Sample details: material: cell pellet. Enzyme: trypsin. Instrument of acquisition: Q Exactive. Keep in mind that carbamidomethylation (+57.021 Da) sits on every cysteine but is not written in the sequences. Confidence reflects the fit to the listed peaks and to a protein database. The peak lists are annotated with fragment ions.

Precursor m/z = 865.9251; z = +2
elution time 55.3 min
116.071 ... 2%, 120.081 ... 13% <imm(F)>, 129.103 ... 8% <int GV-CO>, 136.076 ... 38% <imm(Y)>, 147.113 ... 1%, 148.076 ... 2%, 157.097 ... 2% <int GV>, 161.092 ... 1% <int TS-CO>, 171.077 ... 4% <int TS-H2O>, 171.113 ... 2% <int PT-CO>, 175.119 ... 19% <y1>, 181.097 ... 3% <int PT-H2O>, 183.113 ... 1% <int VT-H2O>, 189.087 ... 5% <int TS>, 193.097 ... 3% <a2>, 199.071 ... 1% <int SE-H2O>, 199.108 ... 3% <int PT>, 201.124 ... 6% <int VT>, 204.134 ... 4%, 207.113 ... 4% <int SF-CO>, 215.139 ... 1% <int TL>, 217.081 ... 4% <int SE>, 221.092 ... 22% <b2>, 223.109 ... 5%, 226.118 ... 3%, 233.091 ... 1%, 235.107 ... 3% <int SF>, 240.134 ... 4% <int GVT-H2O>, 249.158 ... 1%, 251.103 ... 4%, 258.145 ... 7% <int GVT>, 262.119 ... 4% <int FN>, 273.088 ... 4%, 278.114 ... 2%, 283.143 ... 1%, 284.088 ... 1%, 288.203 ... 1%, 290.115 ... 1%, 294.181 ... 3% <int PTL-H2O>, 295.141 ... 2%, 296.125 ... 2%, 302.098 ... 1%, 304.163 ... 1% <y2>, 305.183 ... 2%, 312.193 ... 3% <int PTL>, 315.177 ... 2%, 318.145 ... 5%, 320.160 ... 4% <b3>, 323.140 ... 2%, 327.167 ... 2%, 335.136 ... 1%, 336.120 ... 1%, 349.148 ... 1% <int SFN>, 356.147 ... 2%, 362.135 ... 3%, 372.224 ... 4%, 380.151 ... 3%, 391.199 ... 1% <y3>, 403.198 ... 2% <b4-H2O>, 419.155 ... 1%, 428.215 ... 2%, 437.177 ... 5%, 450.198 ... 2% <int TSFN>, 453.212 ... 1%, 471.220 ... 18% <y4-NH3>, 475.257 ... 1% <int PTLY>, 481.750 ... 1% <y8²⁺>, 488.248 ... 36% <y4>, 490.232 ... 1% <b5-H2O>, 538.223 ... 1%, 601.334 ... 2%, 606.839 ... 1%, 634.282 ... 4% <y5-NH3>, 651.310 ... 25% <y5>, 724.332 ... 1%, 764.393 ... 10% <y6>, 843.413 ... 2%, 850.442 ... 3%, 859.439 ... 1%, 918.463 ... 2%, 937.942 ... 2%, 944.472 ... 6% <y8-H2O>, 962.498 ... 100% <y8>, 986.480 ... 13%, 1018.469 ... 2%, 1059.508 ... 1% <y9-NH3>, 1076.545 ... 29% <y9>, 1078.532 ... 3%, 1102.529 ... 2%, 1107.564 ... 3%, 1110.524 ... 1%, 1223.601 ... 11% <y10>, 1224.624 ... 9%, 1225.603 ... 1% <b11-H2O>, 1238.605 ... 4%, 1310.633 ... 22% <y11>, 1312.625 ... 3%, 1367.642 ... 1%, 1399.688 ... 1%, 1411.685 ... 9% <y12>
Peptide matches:
* YGVTSFNPTLYPSER | firm, 99%
Modifications: none; Theoretical neutral mass: 1729.8312 Da; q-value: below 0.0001; From protein: N-acetylglucosamine-6-phosphate deacetylase (nagA, A0A0B7H168); Measured neutral mass: 1729.836 Da; Order taken from the database: Y1-G2, P8-T9